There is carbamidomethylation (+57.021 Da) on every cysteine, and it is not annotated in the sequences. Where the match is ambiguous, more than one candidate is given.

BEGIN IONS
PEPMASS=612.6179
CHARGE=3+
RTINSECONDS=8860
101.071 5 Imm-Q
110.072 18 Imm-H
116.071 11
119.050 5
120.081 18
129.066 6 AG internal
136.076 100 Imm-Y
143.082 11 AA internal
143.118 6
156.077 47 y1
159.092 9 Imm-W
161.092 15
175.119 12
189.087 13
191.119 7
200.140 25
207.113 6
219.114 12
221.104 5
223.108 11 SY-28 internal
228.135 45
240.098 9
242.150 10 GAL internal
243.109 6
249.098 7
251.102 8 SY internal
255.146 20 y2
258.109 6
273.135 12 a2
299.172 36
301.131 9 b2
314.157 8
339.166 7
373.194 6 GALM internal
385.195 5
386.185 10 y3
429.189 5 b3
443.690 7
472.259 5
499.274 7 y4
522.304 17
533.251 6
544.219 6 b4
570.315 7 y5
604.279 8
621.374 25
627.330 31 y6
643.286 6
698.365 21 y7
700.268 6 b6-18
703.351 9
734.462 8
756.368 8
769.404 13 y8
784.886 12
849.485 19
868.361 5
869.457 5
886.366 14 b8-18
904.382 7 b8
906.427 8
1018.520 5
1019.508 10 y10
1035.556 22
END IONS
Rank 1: NWQDSSVSYAAGALMVH (0.99)
PTMs: none | Elemental formula: C80H118N22O26S | Mass error: +0.6 ppm | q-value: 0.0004 | Residues whose order the peaks leave open: N1-W2, S5-V7

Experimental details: Sample details: organism: Gallus gallus; fraction: high-pH fraction 7. Protein cleavage by trypsin. Run on Q Exactive, fragmented with HCD.